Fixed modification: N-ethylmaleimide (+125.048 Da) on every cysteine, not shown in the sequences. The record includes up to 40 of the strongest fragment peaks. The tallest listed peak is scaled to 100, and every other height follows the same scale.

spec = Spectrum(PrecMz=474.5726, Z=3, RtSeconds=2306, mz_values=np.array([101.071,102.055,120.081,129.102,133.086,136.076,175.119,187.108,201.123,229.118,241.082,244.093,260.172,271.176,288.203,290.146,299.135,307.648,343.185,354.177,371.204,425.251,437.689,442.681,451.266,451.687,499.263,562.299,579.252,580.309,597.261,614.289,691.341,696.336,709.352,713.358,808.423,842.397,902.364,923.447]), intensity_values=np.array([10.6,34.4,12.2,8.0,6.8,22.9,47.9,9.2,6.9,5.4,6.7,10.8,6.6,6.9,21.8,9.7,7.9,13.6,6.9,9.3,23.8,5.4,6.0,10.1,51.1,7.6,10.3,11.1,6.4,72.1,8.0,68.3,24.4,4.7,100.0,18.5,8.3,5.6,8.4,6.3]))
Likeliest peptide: K[GG]QQDVEEYIR
Chance of being right: 0.99
PTMs: a diglycine remnant of ubiquitin on K1
Share of listed intensity explained: 85%
Cleavages seen: 8 of 9
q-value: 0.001
Precursor neutral mass: 1420.696 Da
Interpreted peaks: 101.071: imm(Q), 102.055: imm(E), 136.076: imm(Y), 175.119: y1, 201.123: int VE-CO, 229.118: int VE, 244.093: int QD, 271.176: y2-NH3, 288.203: y2, 299.135: b4-NH3++, 307.648: b4++, 354.177: b2-NH3, 371.204: b2, 451.266: y3, 499.263: b3, 562.299: y4-H2O, 580.309: y4, 597.261: b4-NH3, 614.289: b4, 691.341: y5-H2O, 696.336: b5-NH3, 709.352: y5, 713.358: b5, 808.423: y6, 842.397: b6, 923.447: y7

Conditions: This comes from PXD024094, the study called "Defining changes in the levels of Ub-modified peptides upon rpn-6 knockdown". Organism(s): Caenorhabditis elegans. Sample details: material: whole worms; genotype: wild type; time: day 5 of adulthood; extract: diGly (K-ε-GG) peptide enrichment; treatment: rpn-6 RNAi. Proteins were digested with trypsin. The fragmentation method was HCD, and the measurements were made on Q Exactive HF.